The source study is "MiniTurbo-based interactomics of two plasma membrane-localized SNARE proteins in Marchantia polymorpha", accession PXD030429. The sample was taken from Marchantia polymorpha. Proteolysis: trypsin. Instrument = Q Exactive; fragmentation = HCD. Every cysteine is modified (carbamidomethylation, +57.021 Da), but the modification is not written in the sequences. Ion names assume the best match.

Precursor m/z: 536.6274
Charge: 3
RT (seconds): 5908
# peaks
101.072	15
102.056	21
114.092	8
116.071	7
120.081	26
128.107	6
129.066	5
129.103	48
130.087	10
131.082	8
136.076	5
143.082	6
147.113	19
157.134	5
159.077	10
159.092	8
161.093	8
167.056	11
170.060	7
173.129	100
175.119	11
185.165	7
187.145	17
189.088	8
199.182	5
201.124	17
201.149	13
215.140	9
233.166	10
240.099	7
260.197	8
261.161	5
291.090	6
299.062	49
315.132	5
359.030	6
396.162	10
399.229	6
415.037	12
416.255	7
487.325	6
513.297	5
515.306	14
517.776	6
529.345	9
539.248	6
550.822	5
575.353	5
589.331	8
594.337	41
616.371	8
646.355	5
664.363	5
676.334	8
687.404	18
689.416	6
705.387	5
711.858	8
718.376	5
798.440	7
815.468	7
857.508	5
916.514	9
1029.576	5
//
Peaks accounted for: y1 +K = 147.113 | y2 +L = 260.197 | y3^2 +L = 187.145 | y4 +N = 487.325 | y5 +E = 616.371 | y6 +A = 687.404 | y7 +Q = 815.468 | y11^2 = 646.355 | b2 +ST = 189.088 | b3^2 +K = 159.092 | b4 +V = 416.255 | b6 +FT = 664.363 | y1-H2O = 129.103 | y1-NH3 = 130.087 | y7-NH3 = 798.440 | b4-NH3 = 399.229 | a2 = 161.093 | AEN internal = 315.132 | imm Q = 101.072 | imm E = 102.056 | imm F = 120.081
Likeliest peptide: STKVFTEQAENLLK (99%)
Mods: none; Monoisotopic mass: 1606.8566 Da; Mass error: +2.3 ppm; Matched intensity: 35%; Bonds covered: 11 of 13; Neutral mass: 1606.860 Da